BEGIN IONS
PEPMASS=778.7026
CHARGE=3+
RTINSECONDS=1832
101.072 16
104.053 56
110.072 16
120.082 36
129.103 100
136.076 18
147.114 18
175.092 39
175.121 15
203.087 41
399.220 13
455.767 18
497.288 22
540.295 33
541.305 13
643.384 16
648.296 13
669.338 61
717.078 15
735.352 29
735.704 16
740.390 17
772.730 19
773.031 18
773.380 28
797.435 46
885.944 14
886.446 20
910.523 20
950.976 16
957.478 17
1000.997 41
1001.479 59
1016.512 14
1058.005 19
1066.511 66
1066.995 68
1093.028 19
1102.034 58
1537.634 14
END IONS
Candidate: MAMTESREEETELKEFFAR
ID confidence: high
Modified residues: none
Elemental formula: C99H156N26O35S2
Calculated monoisotopic mass: 2333.0668 Da
Error: +8.2 ppm
Stretches of unproven order: T4-E5, S6-E12, F16-A18
Ion assignments: imm M = 104.053; imm F = 120.082; a2 = 175.092; y1 = 175.121; b2 = 203.087; y6++ = 399.220; y7++ = 455.767; y4 = 540.295; y5 = 669.338; precursor-NH3+++ = 773.031; y6 = 797.435; y14++ = 885.944; y14++ 13C = 886.446; y7 = 910.523; y16++ = 1000.997; y17-NH3++ = 1058.005; y17++ = 1066.511; y18-H2O++ = 1093.028; y18++ = 1102.034; b13 = 1537.634

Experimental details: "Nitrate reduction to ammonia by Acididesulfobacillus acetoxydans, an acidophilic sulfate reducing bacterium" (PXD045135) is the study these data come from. Sample organism: Acididesulfobacillus acetoxydans. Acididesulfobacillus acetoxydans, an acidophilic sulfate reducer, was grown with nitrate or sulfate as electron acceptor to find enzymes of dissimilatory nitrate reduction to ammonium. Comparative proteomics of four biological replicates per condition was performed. Experimental condition: strain: DSM 29876; material: cells; medium: anoxic basal medium with glycerol and yeast extract; time: mid-exponential phase; treatment: nitrate as electron acceptor (20 mM nitrate). The peptides result from digestion with trypsin. The mass spectrometer used was Orbitrap Exploris 480, with HCD as the fragmentation method.